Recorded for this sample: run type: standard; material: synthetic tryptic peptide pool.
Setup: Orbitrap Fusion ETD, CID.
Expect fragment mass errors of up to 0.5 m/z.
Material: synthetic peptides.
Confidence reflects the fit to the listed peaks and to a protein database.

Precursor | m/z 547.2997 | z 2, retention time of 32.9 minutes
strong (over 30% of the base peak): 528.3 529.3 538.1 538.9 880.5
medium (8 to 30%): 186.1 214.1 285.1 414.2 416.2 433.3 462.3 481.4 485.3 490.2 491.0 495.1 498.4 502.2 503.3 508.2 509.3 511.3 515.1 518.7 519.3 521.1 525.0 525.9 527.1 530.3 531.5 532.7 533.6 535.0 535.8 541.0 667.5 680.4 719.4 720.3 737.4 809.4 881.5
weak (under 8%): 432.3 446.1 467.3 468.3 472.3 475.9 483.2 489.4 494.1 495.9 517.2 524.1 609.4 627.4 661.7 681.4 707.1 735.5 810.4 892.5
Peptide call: NVAEATFTLK
Probability correct: 99%
Formula: C49H80N12O16 | Error: +3.0 ppm | Cleavages seen: 5 of 9 | Neutral mass: 1092.585 Da | Residues the ladder does not order: N1-V2, F7-K10
Interpreted peaks:
* 538.1 = p-H2O²⁺
* 880.5 = y8
* 881.5 = y8+i
* 214.1 = b2
* 809.4 = y7
* 680.4 = y6
* 186.1 = a2
* 490.2 = y4-H2O or y9²⁺
* 414.2 = b4
* 485.3 = b5
* 508.2 = y4
* 285.1 = b3
* 609.4 = y5
* 810.4 = y7+i
* 681.4 = y6+i
* 468.3 = b5-NH3
* 467.3 = b5-H2O